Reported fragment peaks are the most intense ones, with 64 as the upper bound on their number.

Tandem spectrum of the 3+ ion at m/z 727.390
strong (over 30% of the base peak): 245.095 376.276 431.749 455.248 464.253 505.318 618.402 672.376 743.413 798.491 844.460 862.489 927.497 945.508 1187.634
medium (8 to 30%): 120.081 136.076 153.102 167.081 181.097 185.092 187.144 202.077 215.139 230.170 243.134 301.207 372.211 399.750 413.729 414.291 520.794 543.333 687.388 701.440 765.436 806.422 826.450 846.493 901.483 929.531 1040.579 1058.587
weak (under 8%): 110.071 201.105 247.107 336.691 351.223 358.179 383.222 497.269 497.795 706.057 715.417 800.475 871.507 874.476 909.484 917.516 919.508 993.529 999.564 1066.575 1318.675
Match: [+229.1629]-AIEEATTLEMPM[+15.9949]LEK[+229.1629], very high
Mods: a TMT 6/10/11-plex tag on the N-terminus, oxidation on M12 and a TMT 6/10/11-plex tag on K15 | Molecular formula: C89[13C]8H164N18[15N]2O31S2 | Theoretical neutral mass: 2179.1522 Da | Matched intensity: 73% | Cleavages seen: 14 of 14 | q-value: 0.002 | Precursor neutral mass: 2179.148 Da | Stretches of unproven order: none
Annotated peaks:
m/z 187.144: int TL-CO
m/z 215.139: int TL
m/z 230.170: cleaved tag
m/z 243.134: int IE
m/z 245.095: int PM[+15.9949]
m/z 301.207: b1
m/z 351.223: y4-CH4SO++
m/z 358.179: int PM[+15.9949]L
m/z 376.276: y1
m/z 383.222: y4++
m/z 399.750: y5-CH4SO++
m/z 414.291: b2
m/z 431.749: y5++
m/z 497.269: y6++
m/z 505.318: y2
m/z 543.333: b3
m/z 618.402: y3
m/z 672.376: b4
m/z 701.440: y4-CH4SO
m/z 706.057: precursor-CH4SO+++
m/z 715.417: a5
m/z 743.413: b5
m/z 765.436: y4
m/z 798.491: y5-CH4SO
m/z 826.450: b6-H2O
m/z 844.460: b6
m/z 862.489: y5
m/z 917.516: a7
m/z 927.497: b7-H2O
m/z 929.531: y6-CH4SO
m/z 945.508: b7
m/z 993.529: y6
m/z 1040.579: b8-H2O
m/z 1058.587: b8
m/z 1187.634: b9
m/z 1318.675: b10

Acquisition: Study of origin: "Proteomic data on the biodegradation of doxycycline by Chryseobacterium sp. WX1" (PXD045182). Organism(s): Chryseobacterium sp. P567. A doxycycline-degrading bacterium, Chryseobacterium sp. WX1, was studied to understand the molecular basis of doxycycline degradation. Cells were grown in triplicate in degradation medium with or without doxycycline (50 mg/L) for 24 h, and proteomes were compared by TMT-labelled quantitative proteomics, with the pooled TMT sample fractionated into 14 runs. Conditions of this sample: strain: WX1; material: cells; time: 24 h; medium: doxycycline degradation medium. The digest was prepared with trypsin. Acquisition: HCD on Orbitrap Exploris 480.